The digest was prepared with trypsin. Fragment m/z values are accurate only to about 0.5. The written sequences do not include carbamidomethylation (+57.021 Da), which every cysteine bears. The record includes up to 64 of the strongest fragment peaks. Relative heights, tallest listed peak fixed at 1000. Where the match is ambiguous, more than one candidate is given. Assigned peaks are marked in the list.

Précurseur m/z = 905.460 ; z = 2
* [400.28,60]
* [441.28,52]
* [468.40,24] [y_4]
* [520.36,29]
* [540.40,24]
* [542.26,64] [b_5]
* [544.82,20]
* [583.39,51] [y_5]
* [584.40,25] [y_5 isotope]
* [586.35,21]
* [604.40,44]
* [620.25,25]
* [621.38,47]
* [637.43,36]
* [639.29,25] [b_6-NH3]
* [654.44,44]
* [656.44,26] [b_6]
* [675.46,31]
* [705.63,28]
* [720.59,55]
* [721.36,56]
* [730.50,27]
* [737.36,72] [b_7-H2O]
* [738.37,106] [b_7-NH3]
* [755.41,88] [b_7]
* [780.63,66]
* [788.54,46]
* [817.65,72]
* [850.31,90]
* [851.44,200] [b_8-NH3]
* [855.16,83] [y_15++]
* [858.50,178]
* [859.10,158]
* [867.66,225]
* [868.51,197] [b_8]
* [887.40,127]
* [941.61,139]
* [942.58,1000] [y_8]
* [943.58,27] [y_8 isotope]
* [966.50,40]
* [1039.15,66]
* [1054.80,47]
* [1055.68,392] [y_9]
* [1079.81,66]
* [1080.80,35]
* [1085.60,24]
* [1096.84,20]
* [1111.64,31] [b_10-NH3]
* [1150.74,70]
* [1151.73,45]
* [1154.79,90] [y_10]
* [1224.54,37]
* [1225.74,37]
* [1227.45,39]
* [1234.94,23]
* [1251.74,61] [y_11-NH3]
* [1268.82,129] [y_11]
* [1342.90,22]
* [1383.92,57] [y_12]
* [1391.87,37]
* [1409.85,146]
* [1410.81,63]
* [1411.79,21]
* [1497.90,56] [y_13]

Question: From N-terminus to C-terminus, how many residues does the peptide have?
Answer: It has 16 residues.

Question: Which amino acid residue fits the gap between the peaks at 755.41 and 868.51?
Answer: For a gap of 113.10, the match is leucine or isoleucine (L/I), with residue mass 113.08.

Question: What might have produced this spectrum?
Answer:
- TPNNDNVIPYVDEAIK[+8.0142] 0.99

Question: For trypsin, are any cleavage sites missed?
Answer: None present.

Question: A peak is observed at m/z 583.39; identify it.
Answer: Assignment for m/z 583.39: y_5, i.e. the last 5 residues (DEAIK), charge 1+.